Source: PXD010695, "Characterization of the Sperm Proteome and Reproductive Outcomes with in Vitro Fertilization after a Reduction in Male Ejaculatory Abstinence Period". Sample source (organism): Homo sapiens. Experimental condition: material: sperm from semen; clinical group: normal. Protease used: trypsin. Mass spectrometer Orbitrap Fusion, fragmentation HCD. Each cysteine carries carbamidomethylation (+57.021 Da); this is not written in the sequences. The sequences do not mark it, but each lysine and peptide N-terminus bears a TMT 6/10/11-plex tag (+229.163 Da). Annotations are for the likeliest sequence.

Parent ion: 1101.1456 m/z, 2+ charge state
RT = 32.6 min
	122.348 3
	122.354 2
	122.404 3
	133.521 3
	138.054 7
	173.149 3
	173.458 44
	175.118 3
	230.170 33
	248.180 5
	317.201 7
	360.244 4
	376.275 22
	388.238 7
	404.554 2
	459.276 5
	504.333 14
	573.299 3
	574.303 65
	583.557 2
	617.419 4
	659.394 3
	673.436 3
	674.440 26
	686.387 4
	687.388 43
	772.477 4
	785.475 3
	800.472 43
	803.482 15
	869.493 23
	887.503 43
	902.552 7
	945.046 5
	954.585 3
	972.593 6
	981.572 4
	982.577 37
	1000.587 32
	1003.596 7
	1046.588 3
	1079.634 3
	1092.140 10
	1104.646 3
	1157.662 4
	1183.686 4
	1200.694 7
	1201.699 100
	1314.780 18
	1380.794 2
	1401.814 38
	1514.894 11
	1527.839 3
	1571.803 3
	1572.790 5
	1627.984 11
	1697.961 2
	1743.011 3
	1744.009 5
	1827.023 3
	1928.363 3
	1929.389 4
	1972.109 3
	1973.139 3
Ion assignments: 230.170 is tag ion | 317.201 is b_1 | 360.244 is a_2 | 376.275 is y_1 | 388.238 is b_2 | 459.276 is b_3 | 504.333 is y_2 | 574.303 is b_4 | 617.419 is y_3 | 659.394 is a_5 | 674.440 is y_4 | 687.388 is b_5 | 772.477 is a_6 | 785.475 is y_5-H2O | 800.472 is b_6 | 803.482 is y_5 | 869.493 is b_7-H2O | 887.503 is b_7 | 902.552 is y_6 | 972.593 is a_8 | 982.577 is b_8-H2O | 1000.587 is b_8 | 1003.596 is y_7 | 1079.634 is b_9-H2O | 1092.140 is precursor-H2O++ | 1104.646 is y_8 | 1183.686 is y_9-H2O | 1201.699 is y_9 | 1314.780 is y_10 | 1380.794 is b_12-H2O | 1401.814 is y_11 | 1514.894 is y_12 | 1527.839 is b_13 | 1627.984 is y_13 | 1697.961 is b_15 | 1743.011 is y_14 | 1744.009 is y_14 isotope
Best hit: SAADLISLPTTVEGLQK (confidence 99%)
Formula: C92[13C]8H171N21[15N]2O31
Precursor error: +2.1 ppm
Matched intensity: 83%
Bond coverage: 16 of 16
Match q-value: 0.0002
Source protein: EF-hand calcium-binding domain-containing protein 14 (EFCAB14, O75071)
Location: 177-193
Precursor neutral mass: 2200.277 Da